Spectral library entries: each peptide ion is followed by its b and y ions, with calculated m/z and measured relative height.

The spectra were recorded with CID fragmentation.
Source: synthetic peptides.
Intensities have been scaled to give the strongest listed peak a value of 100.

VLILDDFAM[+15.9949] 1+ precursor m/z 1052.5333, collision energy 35
BEGIN PEAKS
326.244	3 = b3
384.159	5 = y3
439.328	3 = b4
499.186	11 = y4
554.355	9 = b5
614.213	18 = y5
669.382	21 = b6
727.297	43 = y6
816.450	59 = b7
840.381	82 = y7
887.487	100 = b8
END PEAKS

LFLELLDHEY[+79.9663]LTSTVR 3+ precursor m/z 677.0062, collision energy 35
BEGIN PEAKS
261.160	11 = b2
274.187	1 = y2
282.161	1 = y5^2
338.703	2 = y6^2
374.244	4 = b3
375.235	3 = y3
460.218	2 = y7^2
462.267	12 = y4
491.274	2 = b8^2
503.286	6 = b4
524.739	2 = y8^2
555.795	6 = b9^2
563.315	24 = y5
593.269	7 = y9^2
616.370	6 = b5
650.782	31 = y10^2
707.324	17 = y11^2
729.455	5 = b6
733.852	15 = b11^2
763.866	17 = y12^2
784.376	10 = b12^2
827.892	1 = b13^2
828.387	23 = y13^2
844.482	3 = b7
878.416	2 = b14^2
884.930	100 = y14^2
919.428	6 = y7
958.464	10 = y15^2
981.540	2 = b8
1110.583	4 = b9
1353.613	5 = b10
END PEAKS

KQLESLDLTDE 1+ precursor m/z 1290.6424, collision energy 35
BEGIN PEAKS
499.287	5 = b4
586.320	4 = b5
699.404	20 = b6
792.362	2 = y7
814.430	51 = b7
921.405	3 = y8
927.515	47 = b8
1028.562	44 = b9
1034.489	6 = y9
1143.589	100 = b10
1162.547	5 = y10
END PEAKS

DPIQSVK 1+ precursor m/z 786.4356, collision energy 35
BEGIN PEAKS
326.171	1 = b3
333.213	2 = y3
454.230	3 = b4
461.272	5 = y4
541.262	3 = b5
574.356	3 = y5
640.330	5 = b6
671.409	100 = y6
END PEAKS

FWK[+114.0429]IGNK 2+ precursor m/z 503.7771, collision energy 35
BEGIN PEAKS
147.113	3 = y1
261.156	8 = y2
318.177	24 = y3
334.155	30 = b2
337.203	1 = y5^2
373.703	1 = b5^2
430.243	19 = y6^2
431.261	54 = y4
576.293	31 = b3
673.399	100 = y5
689.377	21 = b4
746.398	6 = b5
859.478	9 = y6
860.441	8 = b6
END PEAKS

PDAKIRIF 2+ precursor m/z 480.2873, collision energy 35
BEGIN PEAKS
166.086	6 = y1
213.087	29 = b2
279.170	3 = y2
284.124	13 = b3
338.729	3 = y5^2
341.206	10 = b6^2
374.247	100 = y6^2
397.748	26 = b7^2
412.219	7 = b4
431.761	28 = y7^2
435.271	18 = y3
525.303	3 = b5
548.355	48 = y4
676.450	15 = y5
681.404	5 = b6
747.488	49 = y6
794.488	4 = b7
862.515	8 = y7
END PEAKS

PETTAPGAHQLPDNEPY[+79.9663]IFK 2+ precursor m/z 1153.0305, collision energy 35
BEGIN PEAKS
500.235	2 = b5
650.295	2 = y4
725.346	1 = b8
747.348	23 = y5
790.861	1 = y12^2
854.890	6 = y14^2
862.405	9 = b9
876.390	2 = y6
903.417	28 = y15^2
938.935	6 = y16^2
949.901	3 = b17^2
989.459	5 = y17^2
990.464	33 = b10
1006.443	5 = b18^2
1039.983	20 = y18^2
1079.978	8 = b19^2
1103.548	100 = b11
1104.504	91 = y19^2
1105.460	27 = y8
1200.601	2 = b12
1202.513	48 = y9
1315.628	26 = b13
1429.671	7 = b14
1558.713	23 = b15
1580.714	7 = y12
1651.752	1 = y13
1708.773	7 = y14
1805.826	14 = y15
1898.796	1 = b17
END PEAKS

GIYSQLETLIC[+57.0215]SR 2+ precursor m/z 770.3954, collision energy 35
BEGIN PEAKS
262.151	8 = y2
334.176	6 = b3
421.208	5 = b4
422.182	95 = y3
535.266	100 = y4
549.267	8 = b5
560.295	1 = y9^2
603.811	2 = y10^2
648.350	29 = y5
662.351	25 = b6
685.343	33 = y11^2
749.397	42 = y6
791.393	14 = b7
878.440	56 = y7
892.441	15 = b8
991.524	42 = y8
1005.525	54 = b9
1118.609	60 = b10
1119.583	37 = y9
1206.615	20 = y10
1278.640	13 = b11
1365.672	4 = b12
1369.678	2 = y11
END PEAKS

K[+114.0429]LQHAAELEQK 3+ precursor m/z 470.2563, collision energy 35
BEGIN PEAKS
147.113	31 = y1
242.648	5 = b3^2
259.153	9 = y4^2
275.171	41 = y2
311.177	55 = b4^2
323.674	5 = y5^2
346.696	68 = b5^2
356.229	23 = b2
359.193	4 = y6^2
382.214	60 = b6^2
394.711	25 = y7^2
404.214	20 = y3
446.735	57 = b7^2
463.241	76 = y8^2
484.288	21 = b3
503.277	50 = b8^2
517.298	42 = y4
527.270	23 = y9^2
567.799	100 = b9^2
583.812	42 = y10^2
621.347	30 = b4
631.828	26 = b10^2
646.341	64 = y5
692.384	4 = b5
717.378	66 = y6
763.421	6 = b6
788.415	28 = y7
892.464	9 = b7
925.474	4 = y8
1005.548	4 = b8
END PEAKS

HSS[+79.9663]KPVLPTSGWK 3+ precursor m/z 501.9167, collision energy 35
BEGIN PEAKS
147.113	6 = y1
225.098	82 = b2
239.126	2 = y4^2
260.599	32 = b4^2
309.126	4 = b5^2
338.177	49 = y6^2
358.660	15 = b6^2
390.214	2 = y3
392.097	7 = b3
394.719	8 = y7^2
415.202	78 = b7^2
444.253	5 = y8^2
463.728	17 = b8^2
477.246	9 = y4
492.779	49 = y9^2
520.192	14 = b4
556.827	2 = y10^2
557.768	2 = b10^2
578.293	9 = y5
586.279	2 = b11^2
617.244	3 = b5
640.326	2 = y11^2
675.346	100 = y6
679.319	6 = b12^2
683.842	3 = y12^2
716.313	5 = b6
788.430	12 = y7
829.397	16 = b7
887.499	2 = y8
984.551	6 = y9
END PEAKS

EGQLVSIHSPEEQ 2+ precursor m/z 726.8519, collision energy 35
BEGIN PEAKS
276.119	3 = y2
315.130	7 = b3
428.214	7 = b4
502.214	17 = y4
527.282	20 = b5
589.246	12 = y5
614.314	3 = b6
633.820	2 = y11^2
653.817	23 = b12^2
662.331	2 = y12^2
839.389	11 = y7
864.457	9 = b8
926.421	100 = y8
951.489	8 = b9
1025.490	26 = y9
1048.542	2 = b10
1138.574	9 = y10
1177.585	12 = b11
1306.627	23 = b12
END PEAKS

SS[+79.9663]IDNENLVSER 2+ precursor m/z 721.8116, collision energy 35
BEGIN PEAKS
304.162	7 = y2
368.122	15 = b3
391.194	100 = y3
423.719	4 = y7^2
480.741	2 = y8^2
483.149	4 = b4
490.262	37 = y4
594.796	7 = y10^2
597.192	4 = b5
603.346	36 = y5
678.296	2 = y11^2
717.389	4 = y6
726.234	1 = b6
840.277	3 = b7
846.432	16 = y7
953.361	9 = b8
960.474	13 = y8
1052.430	7 = b9
1075.501	31 = y9
1268.504	2 = b11
END PEAKS